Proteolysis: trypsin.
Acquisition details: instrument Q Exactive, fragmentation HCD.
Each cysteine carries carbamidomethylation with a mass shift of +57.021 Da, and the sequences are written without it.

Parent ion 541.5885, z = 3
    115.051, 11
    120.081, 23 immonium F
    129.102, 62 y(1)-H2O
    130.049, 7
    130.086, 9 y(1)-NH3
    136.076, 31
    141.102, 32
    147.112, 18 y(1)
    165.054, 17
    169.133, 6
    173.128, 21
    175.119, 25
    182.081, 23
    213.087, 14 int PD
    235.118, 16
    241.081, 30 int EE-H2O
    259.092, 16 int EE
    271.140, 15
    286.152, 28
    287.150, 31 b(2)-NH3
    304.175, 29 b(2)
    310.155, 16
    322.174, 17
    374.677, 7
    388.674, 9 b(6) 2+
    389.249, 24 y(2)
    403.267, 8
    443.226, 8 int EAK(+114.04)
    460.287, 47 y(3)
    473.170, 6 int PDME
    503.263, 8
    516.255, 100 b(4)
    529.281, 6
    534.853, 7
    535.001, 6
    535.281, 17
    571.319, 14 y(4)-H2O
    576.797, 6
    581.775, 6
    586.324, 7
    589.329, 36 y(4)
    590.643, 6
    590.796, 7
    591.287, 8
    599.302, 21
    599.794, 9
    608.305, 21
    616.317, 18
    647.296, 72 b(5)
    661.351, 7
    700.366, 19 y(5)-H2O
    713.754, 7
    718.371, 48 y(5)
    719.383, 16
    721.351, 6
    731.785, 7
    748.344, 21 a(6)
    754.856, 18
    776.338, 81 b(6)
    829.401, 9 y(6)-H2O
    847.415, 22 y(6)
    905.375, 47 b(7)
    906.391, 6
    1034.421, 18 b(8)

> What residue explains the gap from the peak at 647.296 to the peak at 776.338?
Peak-to-peak difference 129.042; matches glutamate (E), residue mass 129.043.

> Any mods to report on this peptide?
Yes. Modification entry: a diglycine remnant of ubiquitin on K11.

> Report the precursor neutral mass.
1621.744 Da [(m/z − 1.00728) × 3].

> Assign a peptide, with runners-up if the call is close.
FRPDMEEEEAK(+114.04)K
Posterior probability: 99%
Next best: -

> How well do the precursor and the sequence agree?
Referenced to the computed m/z of 541.5875, the error is +1.9 ppm.